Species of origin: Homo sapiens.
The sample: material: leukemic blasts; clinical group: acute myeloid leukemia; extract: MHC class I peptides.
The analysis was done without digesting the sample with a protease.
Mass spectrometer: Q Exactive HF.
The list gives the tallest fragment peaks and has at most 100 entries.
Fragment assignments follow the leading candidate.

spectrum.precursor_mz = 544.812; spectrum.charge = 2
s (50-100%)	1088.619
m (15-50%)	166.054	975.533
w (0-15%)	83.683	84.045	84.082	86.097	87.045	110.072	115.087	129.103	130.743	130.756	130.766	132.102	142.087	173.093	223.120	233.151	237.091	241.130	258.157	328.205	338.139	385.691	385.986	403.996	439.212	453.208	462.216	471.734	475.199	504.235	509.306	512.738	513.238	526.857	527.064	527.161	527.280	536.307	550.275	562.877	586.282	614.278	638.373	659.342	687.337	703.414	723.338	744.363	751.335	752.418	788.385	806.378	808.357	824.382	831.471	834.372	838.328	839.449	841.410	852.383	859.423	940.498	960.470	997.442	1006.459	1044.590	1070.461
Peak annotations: 132.10 y1 +L | 233.15 y2 +T | 703.41 y6 | 831.47 y7 +Q | 258.16 b2 +TR | 328.21 b5(2+) +QLR | 241.13 b2-17 | 638.37 b5-17 | 752.42 b6-17 | 839.45 b7-17 | 940.50 b8-17 | 1088.62 precursor | 84.05 Imm-Q-17 | 86.10 Imm-L/I
First choice: TRQLRNSTL
Conf.: 0.90
Lower-ranked matches: nothing close
Molecular formula: C44H81N17O15
Calculated mass: 1087.6098 Da
Bonds covered: 5 of 8
Source protein: GRIP and coiled-coil domain-containing protein 2 (GCC2, Q8IWJ2)
Location: 1051-1059
Species: Homo sapiens